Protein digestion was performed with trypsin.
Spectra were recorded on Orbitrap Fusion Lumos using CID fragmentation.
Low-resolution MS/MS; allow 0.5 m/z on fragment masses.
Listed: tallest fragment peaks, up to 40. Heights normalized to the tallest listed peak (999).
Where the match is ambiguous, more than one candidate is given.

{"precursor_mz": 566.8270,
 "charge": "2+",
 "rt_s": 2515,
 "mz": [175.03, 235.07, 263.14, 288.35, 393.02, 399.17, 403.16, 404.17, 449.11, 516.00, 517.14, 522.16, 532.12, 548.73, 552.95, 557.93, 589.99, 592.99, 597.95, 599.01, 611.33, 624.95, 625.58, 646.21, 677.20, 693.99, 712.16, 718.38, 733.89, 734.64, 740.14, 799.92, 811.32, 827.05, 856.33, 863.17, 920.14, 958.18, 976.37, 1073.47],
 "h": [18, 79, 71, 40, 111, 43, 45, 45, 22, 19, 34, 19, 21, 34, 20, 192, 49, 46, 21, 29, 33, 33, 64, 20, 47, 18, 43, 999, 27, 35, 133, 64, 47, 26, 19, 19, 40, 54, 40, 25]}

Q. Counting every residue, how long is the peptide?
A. It has 9 residues.

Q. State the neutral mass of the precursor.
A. Mass (neutral) 1131.639 Da, computed as (m/z − 1.00728) × 2.

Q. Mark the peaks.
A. 175.03 y1, 393.02 y3, 399.17 b3, 557.93 p-H2O(2+), 611.33 b5, 740.14 b6, 811.32 b7, 976.37 y8

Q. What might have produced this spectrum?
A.
1. RLEVIEAFR, probability 99%